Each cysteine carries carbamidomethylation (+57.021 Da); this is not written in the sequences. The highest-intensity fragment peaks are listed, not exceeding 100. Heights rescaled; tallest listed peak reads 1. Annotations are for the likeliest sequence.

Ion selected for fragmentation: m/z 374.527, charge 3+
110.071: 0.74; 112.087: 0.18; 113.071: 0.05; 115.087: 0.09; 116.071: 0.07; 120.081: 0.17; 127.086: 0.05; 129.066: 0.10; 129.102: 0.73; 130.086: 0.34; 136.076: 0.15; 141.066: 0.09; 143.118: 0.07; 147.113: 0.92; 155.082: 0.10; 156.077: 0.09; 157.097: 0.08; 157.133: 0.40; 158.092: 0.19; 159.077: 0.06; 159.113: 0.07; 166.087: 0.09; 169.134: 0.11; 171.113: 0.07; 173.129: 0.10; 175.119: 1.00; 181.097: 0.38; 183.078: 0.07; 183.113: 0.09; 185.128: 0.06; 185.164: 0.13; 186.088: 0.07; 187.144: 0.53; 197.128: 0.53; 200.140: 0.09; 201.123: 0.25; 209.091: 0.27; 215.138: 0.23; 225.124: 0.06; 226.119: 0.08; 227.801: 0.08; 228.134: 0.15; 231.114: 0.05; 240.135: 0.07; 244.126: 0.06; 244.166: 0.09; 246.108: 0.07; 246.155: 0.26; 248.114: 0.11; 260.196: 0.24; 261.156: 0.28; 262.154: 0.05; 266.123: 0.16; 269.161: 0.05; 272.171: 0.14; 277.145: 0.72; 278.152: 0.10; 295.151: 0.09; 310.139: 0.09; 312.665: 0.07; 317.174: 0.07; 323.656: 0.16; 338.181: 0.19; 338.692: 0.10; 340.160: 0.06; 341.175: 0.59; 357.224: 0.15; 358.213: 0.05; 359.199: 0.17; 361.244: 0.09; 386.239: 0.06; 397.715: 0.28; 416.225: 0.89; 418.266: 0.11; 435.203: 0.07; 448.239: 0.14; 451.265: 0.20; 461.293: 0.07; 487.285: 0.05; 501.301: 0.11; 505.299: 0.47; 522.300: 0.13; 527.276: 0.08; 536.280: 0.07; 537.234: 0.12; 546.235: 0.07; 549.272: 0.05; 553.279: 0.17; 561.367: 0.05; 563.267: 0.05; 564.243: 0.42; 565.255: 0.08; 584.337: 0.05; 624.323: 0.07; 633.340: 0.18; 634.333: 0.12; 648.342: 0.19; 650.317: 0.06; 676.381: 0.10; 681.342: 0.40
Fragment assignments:
175.119,y1
262.154,y2
359.199,y3
416.225,y4
553.279,y5
277.145,y5^2
624.323,y6
312.665,y6^2
681.342,y7
341.175,y7^2
397.715,y8^2
448.239,y9^2
158.092,y1-NH3
209.091,b2-H2O
310.139,b3-H2O
266.123,internal GAH
110.071,H immonium
112.087,R-NH3 immonium
Candidate: EPTLGAHGPSR
Certainty: 99%
Elemental formula: C47H76N16O16 | Intensity explained: 34% | Neutral mass: 1120.559 Da | Stretches of unproven order: E1-P2

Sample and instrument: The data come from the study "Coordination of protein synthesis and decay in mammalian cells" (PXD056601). The sample material stems from Mus musculus. Proteolysis: trypsin. Acquired on Orbitrap Exploris 480 with HCD.